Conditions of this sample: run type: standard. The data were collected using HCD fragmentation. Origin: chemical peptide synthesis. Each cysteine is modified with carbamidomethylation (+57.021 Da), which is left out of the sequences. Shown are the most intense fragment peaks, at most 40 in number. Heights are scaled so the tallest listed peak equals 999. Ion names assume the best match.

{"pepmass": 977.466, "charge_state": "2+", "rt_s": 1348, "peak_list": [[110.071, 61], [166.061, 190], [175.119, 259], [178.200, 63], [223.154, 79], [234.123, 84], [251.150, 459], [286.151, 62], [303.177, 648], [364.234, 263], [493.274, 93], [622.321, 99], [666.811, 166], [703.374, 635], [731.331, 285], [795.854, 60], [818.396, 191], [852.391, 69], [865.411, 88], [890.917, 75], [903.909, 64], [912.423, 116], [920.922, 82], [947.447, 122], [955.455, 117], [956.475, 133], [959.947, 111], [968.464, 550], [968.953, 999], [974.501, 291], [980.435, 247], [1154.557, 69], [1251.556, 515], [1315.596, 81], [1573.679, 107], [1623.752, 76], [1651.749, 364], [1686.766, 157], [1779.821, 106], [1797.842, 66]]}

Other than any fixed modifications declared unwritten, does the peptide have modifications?
No, none.

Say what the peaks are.
y1 +R (175.119) | y2 +Q (303.177) | y6 (703.374) | y7 +D (818.396) | y8 +R (974.501) | y11++ +NED (666.811) | y12++ +E (731.331) | y13++ +E (795.854) | y14++ +I (852.391) | y15++ +H (920.922) | b2 +IH (251.150) | b3 +I (364.234) | b4 +E (493.274) | b5 +E (622.321) | b7 +NE (865.411) | b8 +D (980.435) | b10 +RD (1251.556) | b14 (1651.749) | b15 +Q (1779.821) | y2-NH3 (286.151) | y11-NH3 (1315.596) | y13-NH3 (1573.679) | y14-NH3 (1686.766) | y15-NH3++ (912.423) | a2 (223.154) | a14 (1623.752) | precursor-H2O++ (968.464) | precursor-NH3++ (968.953) | imm. H (110.071)

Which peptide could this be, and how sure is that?
1) IHIEENEDRDTGLEQR | high, 99%